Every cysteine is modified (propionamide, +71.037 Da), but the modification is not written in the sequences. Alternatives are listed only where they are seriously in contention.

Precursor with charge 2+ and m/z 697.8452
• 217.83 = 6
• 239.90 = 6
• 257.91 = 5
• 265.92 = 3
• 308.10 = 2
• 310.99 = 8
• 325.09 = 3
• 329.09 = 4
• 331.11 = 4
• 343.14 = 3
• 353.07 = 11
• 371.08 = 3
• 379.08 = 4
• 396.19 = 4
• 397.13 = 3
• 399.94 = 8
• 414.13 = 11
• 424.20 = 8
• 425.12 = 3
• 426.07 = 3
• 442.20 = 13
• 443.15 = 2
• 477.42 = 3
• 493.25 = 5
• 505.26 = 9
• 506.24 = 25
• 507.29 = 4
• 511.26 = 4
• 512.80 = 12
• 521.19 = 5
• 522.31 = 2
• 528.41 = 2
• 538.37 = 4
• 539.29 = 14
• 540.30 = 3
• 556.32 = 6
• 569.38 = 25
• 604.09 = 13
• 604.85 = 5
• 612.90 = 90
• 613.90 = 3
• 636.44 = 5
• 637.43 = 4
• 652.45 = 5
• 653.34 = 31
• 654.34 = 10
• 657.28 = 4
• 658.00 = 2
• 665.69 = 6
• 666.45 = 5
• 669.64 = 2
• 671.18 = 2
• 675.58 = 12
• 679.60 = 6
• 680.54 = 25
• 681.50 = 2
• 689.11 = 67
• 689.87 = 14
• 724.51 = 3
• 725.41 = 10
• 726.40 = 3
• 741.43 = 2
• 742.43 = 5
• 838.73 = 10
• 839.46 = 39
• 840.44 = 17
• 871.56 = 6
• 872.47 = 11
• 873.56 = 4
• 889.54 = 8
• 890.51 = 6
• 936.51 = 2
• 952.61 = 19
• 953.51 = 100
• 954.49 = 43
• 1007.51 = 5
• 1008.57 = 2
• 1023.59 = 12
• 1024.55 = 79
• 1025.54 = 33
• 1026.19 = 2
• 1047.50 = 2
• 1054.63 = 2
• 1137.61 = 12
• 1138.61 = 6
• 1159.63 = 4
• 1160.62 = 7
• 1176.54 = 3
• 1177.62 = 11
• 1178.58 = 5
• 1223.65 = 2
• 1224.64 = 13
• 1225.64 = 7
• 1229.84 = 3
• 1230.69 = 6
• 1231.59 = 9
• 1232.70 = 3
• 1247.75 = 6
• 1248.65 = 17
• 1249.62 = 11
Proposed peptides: unidentified
Precursor neutral mass: 1393.676 Da

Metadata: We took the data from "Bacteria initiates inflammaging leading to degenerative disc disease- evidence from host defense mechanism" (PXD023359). Taxonomy: Homo sapiens. Conditions of this sample: clinical group: normal disc. Peptides were generated by digestion with trypsin. MS/MS on LTQ Orbitrap Velos, fragmentation by CID. The fragment scans are low resolution (about ±0.5 m/z).